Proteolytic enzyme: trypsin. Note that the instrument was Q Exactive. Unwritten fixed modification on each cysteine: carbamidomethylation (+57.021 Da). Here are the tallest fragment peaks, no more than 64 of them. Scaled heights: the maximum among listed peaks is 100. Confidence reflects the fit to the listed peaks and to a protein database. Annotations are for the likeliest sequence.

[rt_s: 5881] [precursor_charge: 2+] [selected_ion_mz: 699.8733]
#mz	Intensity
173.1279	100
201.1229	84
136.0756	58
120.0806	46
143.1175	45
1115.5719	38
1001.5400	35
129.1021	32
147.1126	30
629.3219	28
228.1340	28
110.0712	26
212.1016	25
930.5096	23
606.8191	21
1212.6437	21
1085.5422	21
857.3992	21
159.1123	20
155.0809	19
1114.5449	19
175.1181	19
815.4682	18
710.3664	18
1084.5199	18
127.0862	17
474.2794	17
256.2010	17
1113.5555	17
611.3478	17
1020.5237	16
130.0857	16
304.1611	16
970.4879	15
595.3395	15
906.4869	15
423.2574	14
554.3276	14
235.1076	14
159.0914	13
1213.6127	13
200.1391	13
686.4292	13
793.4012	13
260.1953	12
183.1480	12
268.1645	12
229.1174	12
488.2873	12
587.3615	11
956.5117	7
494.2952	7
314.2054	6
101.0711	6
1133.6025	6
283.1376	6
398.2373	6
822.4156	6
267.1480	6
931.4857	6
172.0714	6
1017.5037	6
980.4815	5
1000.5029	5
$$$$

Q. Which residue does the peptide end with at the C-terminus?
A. R, that is, arginine.

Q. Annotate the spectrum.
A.
  175.1181 y1 +R
  474.2794 y3 +WI
  587.3615 y4 +I
  686.4292 y5 +V
  815.4682 y6 +E
  930.5096 y7 +D
  1001.5400 y8 +A
  1115.5719 y9 +N
  1212.6437 y10 +P
  606.8191 y10(2+)
  159.1123 a2
  283.1376 int PNA
  159.0914 W immonium

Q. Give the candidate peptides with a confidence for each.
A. SVPNADEVIWIR
Estimated confidence: confident